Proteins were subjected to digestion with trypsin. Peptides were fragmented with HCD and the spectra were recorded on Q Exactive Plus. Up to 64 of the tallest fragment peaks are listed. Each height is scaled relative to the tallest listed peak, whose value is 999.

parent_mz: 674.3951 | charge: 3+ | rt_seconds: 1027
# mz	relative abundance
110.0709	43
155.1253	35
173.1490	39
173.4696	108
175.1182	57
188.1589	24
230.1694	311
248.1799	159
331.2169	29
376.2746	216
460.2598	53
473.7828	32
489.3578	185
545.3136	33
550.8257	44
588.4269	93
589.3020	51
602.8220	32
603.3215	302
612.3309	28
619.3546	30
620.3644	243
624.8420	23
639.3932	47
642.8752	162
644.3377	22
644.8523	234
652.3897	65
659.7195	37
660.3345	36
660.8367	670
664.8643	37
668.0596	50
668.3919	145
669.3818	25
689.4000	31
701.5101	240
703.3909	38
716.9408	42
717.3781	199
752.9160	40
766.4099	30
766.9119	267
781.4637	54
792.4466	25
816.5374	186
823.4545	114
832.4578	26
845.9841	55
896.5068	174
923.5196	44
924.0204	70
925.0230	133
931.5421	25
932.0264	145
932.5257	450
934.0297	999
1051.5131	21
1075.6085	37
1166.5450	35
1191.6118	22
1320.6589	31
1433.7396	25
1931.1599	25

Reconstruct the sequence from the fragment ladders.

The precursor's neutral mass is 2020.163 Da, given m/z 674.3951 and charge 3+.

y series, C-terminal residue first, counted from water plus a proton (19.018):
y1 376.2746: +357.2568 = K(+229.16)
y2 489.3578: +113.0832 = L/I
y3 588.4269: +99.0691 = V
y4 701.5101: +113.0832 = L/I
y5 816.5374: +115.0273 = D
y ion 1075.6085: +259.0711 = a gap (residues unknown)
Gap from the last y ion to MH+: 945.56 = a gap (residues unknown)

In the b series, reading runs from the N-terminus and begins at a proton (1.007):
b1 331.2169: +330.2096 = T with the terminal +229.16
b2 460.2598: +129.0429 = E
b3 589.3020: +129.0422 = E
b ion 1320.6589: +731.3569 = a gap (residues unknown)
b ion 1433.7396: +113.0807 = L/I
From the final b ion to the whole peptide (MH+ minus water): 569.42 = a gap (residues unknown)

Given the precursor mass, the b ion at 589.3020 and the y ion at 1075.6085 break bonds that are 357.27 apart: K(+229.16)

That gives (+229.16)-TEEK(+229.16)<gap 259.0711>DLVLK(+229.16); these steps do not settle the rest. Read L as L or I.

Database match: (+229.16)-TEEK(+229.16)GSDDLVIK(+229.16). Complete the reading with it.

259.0711: GSD, 259.080 by calculation
Its calculated mass is 2020.166 Da, and the precursor gives 2020.163.

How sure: very high
Annotated peaks:
ion	m/z
b8^2+	660.8367
cleaved tag	230.1694
b7^2+	603.3215
b10^2+	766.9119
y4	701.5101
y1	376.2746
b9^2+	717.3781
y5	816.5374
y2	489.3578
prec-18^3+	668.3919
b11^2+	823.4545
y3	588.4269
y11^2+	845.9841
y10^2+	781.4637
b2	460.2598
b3	589.3020
y9^2+	716.9408
y8	1075.6085
b4^2+	473.7828
b8	1320.6589
b1	331.2169
b9	1433.7396